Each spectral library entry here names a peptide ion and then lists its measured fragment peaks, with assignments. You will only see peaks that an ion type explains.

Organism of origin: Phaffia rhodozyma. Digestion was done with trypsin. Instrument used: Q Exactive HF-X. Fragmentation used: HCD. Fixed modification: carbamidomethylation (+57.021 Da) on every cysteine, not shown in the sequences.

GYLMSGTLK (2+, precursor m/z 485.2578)
129.10 <11> <y1-18>
130.09 <6> <y1-17>
136.08 <45> <Y immonium>
147.11 <10> <y1>
159.08 <2> <internal GT>
187.14 <4> <internal TL-28>
193.10 <100> <a2>
197.13 <3> <internal TL-18>
215.14 <3> <internal TL>
217.14 <9> <internal LM-28>
221.09 <42> <b2>
228.10 <2> <internal SGT-18>
245.13 <4> <internal LM>
246.11 <4> <internal SGT>
260.20 <10> <y2>
334.18 <11> <b3>
359.19 <3> <internal SGTL>
361.24 <2> <y3>
366.21 <2> <y7-18(2+)>
377.15 <4> <internal MSGT>
400.26 <3> <y4-18>
418.27 <7> <y4>
487.29 <4> <y5-18>
505.30 <36> <y5>
618.33 <7> <y6-18>
636.34 <57> <y6>
731.41 <4> <y7-18>
749.42 <48> <y7>
Assignment confidence: 99%

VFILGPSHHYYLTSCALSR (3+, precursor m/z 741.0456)
110.07 <17> <H immonium>
120.08 <54> <F immonium>
136.08 <23> <Y immonium>
175.12 <10> <y1>
199.18 <9> <internal IL-28>
201.12 <6> <internal LS>
219.15 <75> <a2>
227.18 <5> <internal IL>
233.17 <15> <internal FI-28>
247.14 <100> <b2>
261.16 <10> <internal FI>
295.14 <34> <y5-17(2+)>
360.23 <25> <b3>
379.17 <6> <internal GPSH>
685.83 <8> <y11(2+)>
693.33 <13> <y6>
754.35 <8> <y12(2+)>
754.86 <9> <y12(2+) M+1>
794.38 <16> <y7>
846.40 <21> <y14(2+)>
874.91 <64> <y15(2+)>
907.46 <13> <y8>
931.45 <60> <y16(2+)>
988.00 <36> <y17(2+)>
1061.52 <8> <y18(2+)>
1070.53 <18> <y9>
1233.59 <22> <y10>
1370.65 <21> <y11>
Assignment confidence: 99%

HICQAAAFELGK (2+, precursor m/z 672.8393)
110.07 <70> <H immonium>
120.08 <30> <F immonium>
129.10 <50> <y1-18>
130.09 <18> <y1-17>
147.11 <29> <y1>
186.12 <26> <y2-18>
204.13 <42> <y2>
214.12 <17> <internal AAA>
223.15 <100> <a2>
251.15 <54> <b2>
317.22 <34> <y3>
446.26 <12> <y4>
610.28 <11> <b5>
664.37 <10> <y6>
681.31 <12> <b6>
752.35 <30> <b7>
788.42 <15> <y8-18>
899.41 <18> <b8>
934.49 <10> <y9>
1028.46 <26> <b9>
1094.53 <43> <y10>
1207.61 <12> <y11>
Assignment confidence: 99%

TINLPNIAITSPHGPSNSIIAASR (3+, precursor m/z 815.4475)
110.07 <3> <H immonium>
173.13 <3> <internal SI-28>
175.12 <5> <y1>
183.11 <4> <internal SI-18>
187.14 <100> <a2>
199.18 <4> <internal II-28>
200.14 <25> <internal IN-28>
201.12 <12> <internal SI>
212.10 <16> <internal PN>
215.14 <55> <b2>
227.18 <7> <internal II>
228.13 <16> <internal IN>
235.12 <2> <internal PH>
262.15 <3> <y2>
311.17 <7> <b3-18>
314.21 <45> <internal SII>
325.19 <17> <internal NLP>
329.18 <91> <b3>
396.22 <19> <internal PNIA>
404.23 <6> <y4>
414.27 <10> <a4>
424.25 <4> <b4-18>
425.24 <2> <b4-17>
442.27 <14> <b4>
509.31 <8> <internal PNIAI>
517.31 <4> <y5>
605.32 <6> <y12(2+)>
610.36 <3> <internal PNIAIT>
653.85 <9> <y13(2+)>
747.89 <11> <y15(2+)>
804.43 <11> <y16(2+)>
839.95 <21> <y17(2+)>
896.49 <6> <y18(2+)>
896.99 <8> <y18(2+) M+1>
953.51 <6> <y19(2+)>
993.04 <5> <y20-18(2+)>
993.53 <7> <y20-17(2+)>
1002.04 <94> <y20(2+)>
1015.55 <11> <y10>
1058.58 <8> <y21(2+)>
1072.58 <17> <y11>
1107.09 <4> <y22-17(2+)>
1115.60 <20> <y22(2+)>
1209.63 <4> <y12>
1306.69 <33> <y13>
1393.72 <12> <y14>
1494.77 <15> <y15>
1607.86 <4> <y16>
1678.89 <4> <y17>
Assignment confidence: 99%

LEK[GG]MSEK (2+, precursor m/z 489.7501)
129.10 <100> <y1-18>
130.09 <41> <y1-17>
147.11 <72> <y1>
215.14 <67> <a2>
243.13 <32> <b2>
363.19 <36> <y3>
476.22 <15> <y4-18>
480.74 <19> <precursor-18(2+)>
485.27 <19> <b3>
494.23 <27> <y4>
736.36 <73> <y5>
865.41 <42> <y6>
Assignment confidence: 99%